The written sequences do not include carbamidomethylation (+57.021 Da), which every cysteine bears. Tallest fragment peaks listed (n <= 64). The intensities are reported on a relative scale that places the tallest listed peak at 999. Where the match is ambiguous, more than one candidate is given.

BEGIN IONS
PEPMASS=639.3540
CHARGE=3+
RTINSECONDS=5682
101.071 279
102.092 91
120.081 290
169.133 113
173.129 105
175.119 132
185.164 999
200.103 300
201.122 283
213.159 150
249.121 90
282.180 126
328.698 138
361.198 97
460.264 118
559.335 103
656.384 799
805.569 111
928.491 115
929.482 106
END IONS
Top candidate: VISIAQFTQGNTPVVWR
Match confidence: fairly confident
PTMs: none
Elemental formula: C88H138N24O24
Theoretical neutral mass: 1915.0316 Da
Error: +4.5 ppm
Intensity explained: 91%
Bonds covered: 7 of 16
Order not fixed by the main ion series: V1-I2, S3-Q9, G10-T12
Peak annotations:
y1 +R: 175.119
y2 +W: 361.198
y3 +V: 460.264
y4 +V: 559.335
y5 +P: 656.384
y5++: 328.698
y8 +GNT: 928.491
b2 +VI: 213.159
b3-H2O: 282.180
a2: 185.164
int(IS-CO): 173.129
int(AQ): 200.103
int(IS): 201.122
int(FT): 249.121
Q immonium: 101.071
F immonium: 120.081

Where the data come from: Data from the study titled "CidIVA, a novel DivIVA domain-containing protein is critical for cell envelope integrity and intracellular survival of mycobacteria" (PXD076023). Experimental condition: organism: Mycobacterium smegmatis; material: cell lysate immunoprecipitate; treatment: anti-FLAG pull-down; time: 12 h growth. The protease used was trypsin. Peptides were fragmented with HCD and the spectra were recorded on orbitrap.